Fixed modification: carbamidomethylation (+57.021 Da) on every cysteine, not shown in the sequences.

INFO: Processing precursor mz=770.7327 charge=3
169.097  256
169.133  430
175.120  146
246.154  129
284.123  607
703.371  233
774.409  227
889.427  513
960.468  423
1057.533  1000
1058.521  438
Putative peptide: LGTIIDDSLEPVPADASAAEVAR
Conf.: probable
Chemical formula: C99H164N26O37 | Calculated monoisotopic mass: 2309.1751 Da | Precursor neutral mass: 2309.176 Da | Order not shown by the fragments: L1-E10, P11-P13, S17-V21
Annotation: 175.120: y1, 246.154: y2, 703.371: y7, 774.409: y8, 889.427: y9, 960.468: y10, 1057.533: b10, 169.097: internal PA, 284.123: internal PAD

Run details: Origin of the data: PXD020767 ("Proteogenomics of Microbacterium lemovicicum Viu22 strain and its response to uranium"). The sample was sourced from Microbacterium sp. LEw-1055. Experimental condition: strain: Viu22. Protease for the digest: trypsin. These spectra were measured on Q Exactive HF.